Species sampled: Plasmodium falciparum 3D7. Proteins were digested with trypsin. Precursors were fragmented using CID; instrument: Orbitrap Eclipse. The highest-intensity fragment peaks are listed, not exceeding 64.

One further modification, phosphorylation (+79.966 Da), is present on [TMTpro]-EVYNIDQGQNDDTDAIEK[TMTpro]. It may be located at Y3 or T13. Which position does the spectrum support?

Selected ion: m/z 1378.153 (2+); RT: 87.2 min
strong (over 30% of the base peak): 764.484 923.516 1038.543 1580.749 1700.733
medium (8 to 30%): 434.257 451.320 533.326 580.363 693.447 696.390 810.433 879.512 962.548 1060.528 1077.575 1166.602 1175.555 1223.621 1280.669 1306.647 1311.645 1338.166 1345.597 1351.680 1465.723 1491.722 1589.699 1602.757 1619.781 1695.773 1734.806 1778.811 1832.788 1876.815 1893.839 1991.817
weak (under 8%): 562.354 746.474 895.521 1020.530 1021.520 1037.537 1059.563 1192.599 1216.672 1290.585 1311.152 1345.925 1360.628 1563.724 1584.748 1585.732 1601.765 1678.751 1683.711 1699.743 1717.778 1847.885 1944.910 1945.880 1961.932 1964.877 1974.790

A modification at T13 accounts for b5 at 923.516, b6 at 1038.543 and b11 at 1580.749, whereas one at Y3 does not. Modification site T13, peptide [TMTpro]-EVYNIDQGQNDDT[Phospho]DAIEK[TMTpro].

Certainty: very high, 99%
Peaks accounted for: {"b1": 434.257, "y1": 451.320, "b2": 533.326, "y2-H2O": 562.354, "y2": 580.363, "y3": 693.447, "b3": 696.390, "y4-H2O": 746.474, "y4": 764.484, "b4": 810.433, "y5": 879.512, "a5": 895.521, "b5": 923.516, "y6-H3PO4": 962.548, "b6-H2O": 1020.530, "b6-NH3": 1021.520, "b6": 1038.543, "y6": 1060.528, "y7-H3PO4": 1077.575, "b7": 1166.602, "y7": 1175.555, "y8-H3PO4": 1192.599, "b8": 1223.621, "y8": 1290.585, "y9-H3PO4": 1306.647, "b9": 1351.680, "b10": 1465.723, "y11-H3PO4": 1491.722, "b11-NH3": 1563.724, "b11": 1580.749, "y11": 1589.699, "y12-H3PO4": 1619.781, "b12-NH3": 1678.751, "b12": 1695.773, "y12-H2O": 1699.743, "y12-NH3": 1700.733, "y13-H3PO4": 1734.806, "b13-H3PO4": 1778.811, "y13": 1832.788, "y14-H3PO4": 1847.885, "b14-H3PO4": 1893.839, "y14": 1945.880, "y15-H3PO4": 1961.932, "b15-H3PO4": 1964.877, "b14-NH3": 1974.790, "b14": 1991.817}